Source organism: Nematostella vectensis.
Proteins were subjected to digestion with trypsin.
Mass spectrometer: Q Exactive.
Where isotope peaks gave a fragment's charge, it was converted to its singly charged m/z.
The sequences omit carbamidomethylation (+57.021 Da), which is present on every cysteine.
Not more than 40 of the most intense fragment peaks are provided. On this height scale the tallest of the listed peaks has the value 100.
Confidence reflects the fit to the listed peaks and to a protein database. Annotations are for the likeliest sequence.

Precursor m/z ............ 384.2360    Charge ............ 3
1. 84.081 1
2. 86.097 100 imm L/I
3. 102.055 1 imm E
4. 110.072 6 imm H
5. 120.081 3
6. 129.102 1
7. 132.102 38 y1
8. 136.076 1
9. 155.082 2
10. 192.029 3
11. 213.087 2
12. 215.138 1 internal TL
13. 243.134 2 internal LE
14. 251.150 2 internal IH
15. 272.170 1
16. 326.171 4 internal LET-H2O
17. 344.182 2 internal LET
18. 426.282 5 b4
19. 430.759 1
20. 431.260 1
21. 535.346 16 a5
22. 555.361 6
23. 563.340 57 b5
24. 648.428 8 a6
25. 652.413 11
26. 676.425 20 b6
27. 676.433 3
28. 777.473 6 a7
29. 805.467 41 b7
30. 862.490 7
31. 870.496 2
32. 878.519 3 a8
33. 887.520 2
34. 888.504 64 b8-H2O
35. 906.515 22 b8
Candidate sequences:
#1 GRVIHLETLL	secure
Mods: none
Error: -0.7 ppm
Explained intensity: 90%
Bond coverage: 6 of 9
Precursor neutral mass: 1149.686 Da
Order taken from the database: G1-I4